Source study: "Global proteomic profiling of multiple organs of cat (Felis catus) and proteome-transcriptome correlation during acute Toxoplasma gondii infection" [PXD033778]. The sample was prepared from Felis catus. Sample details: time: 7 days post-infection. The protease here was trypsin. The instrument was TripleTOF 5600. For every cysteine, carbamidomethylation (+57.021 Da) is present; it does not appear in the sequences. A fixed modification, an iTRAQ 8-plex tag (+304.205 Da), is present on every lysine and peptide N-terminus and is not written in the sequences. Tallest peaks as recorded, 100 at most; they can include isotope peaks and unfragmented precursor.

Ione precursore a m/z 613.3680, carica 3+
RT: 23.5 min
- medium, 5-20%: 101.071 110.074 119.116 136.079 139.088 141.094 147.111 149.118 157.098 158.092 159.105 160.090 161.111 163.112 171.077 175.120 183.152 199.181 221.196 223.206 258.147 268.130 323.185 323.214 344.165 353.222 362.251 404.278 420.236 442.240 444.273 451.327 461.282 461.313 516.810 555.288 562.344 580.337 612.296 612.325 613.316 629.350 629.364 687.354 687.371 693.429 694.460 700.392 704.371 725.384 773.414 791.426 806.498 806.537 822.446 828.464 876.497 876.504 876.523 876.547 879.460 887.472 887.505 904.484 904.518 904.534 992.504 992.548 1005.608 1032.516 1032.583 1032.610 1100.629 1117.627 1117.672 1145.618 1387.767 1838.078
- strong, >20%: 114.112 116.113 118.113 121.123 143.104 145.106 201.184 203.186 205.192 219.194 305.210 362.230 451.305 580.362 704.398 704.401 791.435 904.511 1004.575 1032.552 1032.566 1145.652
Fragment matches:
  101.07 immonium Q
  114.11 reporter ion
  116.11 reporter ion
  118.11 reporter ion
  119.12 reporter ion
  121.12 reporter ion
  305.21 whole tag
  451.33 y(1)+
  461.31 b(1)+
  562.34 y(2)-H2O+
  580.36 y(2)+
  687.37 b(3)-NH3+
  704.40 b(3)+
  773.41 b(4)-H2O+
  791.44 b(4)+
  806.54 y(4)+
  876.52 a(5)+
  887.51 b(5)-NH3+
  904.52 b(5)+
  1004.58 a(6)+
  1032.57 b(6)+
  1117.67 y(7)-NH3+
  1145.65 b(7)+
  1387.77 b(9)+
ID: RQDSLQLIEK [firm, 99%]
Modifications: only the fixed ones | Chemical formula: C66[13C]14H140N22[15N]2O24 | Monoisotopic mass: 1837.0883 Da | Bonds covered: 8 of 9 | Protein: Complement C3 (C3, A0ABI8ASK7) | Order taken from the database: Q2-D3